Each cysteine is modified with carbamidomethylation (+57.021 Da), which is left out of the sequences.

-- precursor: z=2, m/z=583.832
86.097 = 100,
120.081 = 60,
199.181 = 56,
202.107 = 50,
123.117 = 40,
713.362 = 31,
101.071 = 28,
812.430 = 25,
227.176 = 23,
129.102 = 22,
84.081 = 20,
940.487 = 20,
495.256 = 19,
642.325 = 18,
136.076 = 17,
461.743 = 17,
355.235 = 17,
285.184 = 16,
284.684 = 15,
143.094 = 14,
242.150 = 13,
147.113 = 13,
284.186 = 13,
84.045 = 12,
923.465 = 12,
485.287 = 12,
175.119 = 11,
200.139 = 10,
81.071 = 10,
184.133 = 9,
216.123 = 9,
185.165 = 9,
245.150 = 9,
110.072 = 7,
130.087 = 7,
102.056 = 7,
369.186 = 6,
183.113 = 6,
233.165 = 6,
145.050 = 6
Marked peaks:
y1 +K: 147.113
y5: 495.256
y6 +F: 642.325
y7 +A: 713.362
y8 +V: 812.430
y9 +Q: 940.487
b2 +IL: 227.176
b3 +Q: 355.235
y1-H2O: 129.102
y1-NH3: 130.087
y9-NH3: 923.465
y9-H2O++: 461.743
a2: 199.181
internal-LQ: 242.150
imm. Q-NH3: 84.045
imm. K-NH3: 84.081
imm. L/I: 86.097
imm. Q: 101.071
imm. F: 120.081
Suggested sequence: ILQVAFGSGFK (99%)
Chemical formula: C56H87N13O14
Intensity explained: 64%
Cleavages seen: 6 of 10
Protein match: 3-ketoacyl-CoA synthase (FAE, D8LTR7)

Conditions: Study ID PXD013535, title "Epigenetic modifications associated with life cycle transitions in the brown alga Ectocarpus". In terms of species, the sample is from Ectocarpus siliculosus. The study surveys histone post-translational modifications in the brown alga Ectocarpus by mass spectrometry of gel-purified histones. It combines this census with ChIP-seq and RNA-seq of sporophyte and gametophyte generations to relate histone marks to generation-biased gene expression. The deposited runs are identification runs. The sample: strain: Ec32; material: histones from isolated nuclei; extract: acid-extracted histones, SDS-PAGE gel band, protease digest. Digested with trypsin. Measured on Q Exactive HF-X (HCD).